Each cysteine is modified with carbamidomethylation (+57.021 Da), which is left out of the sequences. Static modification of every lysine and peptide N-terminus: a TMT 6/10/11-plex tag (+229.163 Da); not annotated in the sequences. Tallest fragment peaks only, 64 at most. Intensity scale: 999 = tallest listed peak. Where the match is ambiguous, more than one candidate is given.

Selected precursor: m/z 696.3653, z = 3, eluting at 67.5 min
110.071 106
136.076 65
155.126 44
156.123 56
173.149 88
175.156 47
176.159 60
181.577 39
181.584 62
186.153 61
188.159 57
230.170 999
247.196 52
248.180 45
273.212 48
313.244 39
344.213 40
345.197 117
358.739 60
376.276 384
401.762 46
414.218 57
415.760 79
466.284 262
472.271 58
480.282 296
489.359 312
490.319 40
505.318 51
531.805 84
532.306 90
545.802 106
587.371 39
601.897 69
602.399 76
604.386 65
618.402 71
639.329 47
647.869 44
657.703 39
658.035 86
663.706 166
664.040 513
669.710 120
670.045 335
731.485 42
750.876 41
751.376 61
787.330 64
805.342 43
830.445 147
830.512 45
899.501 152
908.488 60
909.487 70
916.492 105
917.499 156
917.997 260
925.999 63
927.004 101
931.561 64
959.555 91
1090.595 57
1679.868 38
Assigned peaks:
* 230.170 = cleaved tag
* 376.276 = y1+
* 489.359 = y2+
* 480.282 = b4++
* 663.706 = parent-H3PO4+++
* 899.501 = y6-H3PO4+
* 545.802 = b5++
* 959.555 = b4+
* 415.760 = b3++
* 604.386 = y3+
* 931.561 = a4+
* 751.376 = b9-H3PO4++ M+1
* 358.739 = b2++
* 1090.595 = b5+
* 830.512 = b3+
* 750.876 = b9-H3PO4++
Peptide: KENEMPS[Phospho]EDLK - 90%
Molecular formula: C78[13C]12H151N17[15N]3O31PS; Calculated monoisotopic mass: 2086.0626 Da; Error: +5.5 ppm; Explained intensity: 41%; Cleavages seen: 7 of 10; Protein: RNA helicase (PF3D7_1459000, Q8IKP1); Protein positions: 162-172; Neutral mass: 2086.074 Da; Order not shown by the fragments: K1-E2, P6-E8

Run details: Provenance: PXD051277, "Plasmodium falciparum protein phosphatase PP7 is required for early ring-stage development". The sample originates from Plasmodium falciparum 3D7. Conditions of this sample: strain: 3D7 DiCre PP7-HA:loxP; material: schizonts (saponin-lysed parasite pellet); medium: RPMI 1640 with Albumax II in human erythrocytes; extract: SMOAC phosphopeptide enrichment, basic reversed-phase fractionation; tmt channels: vehicle (DMSO) vs rapamycin-induced PP7 disruption, 5 each; fraction: fraction 4. Proteins were digested with trypsin. Instrument: Orbitrap Eclipse, HCD.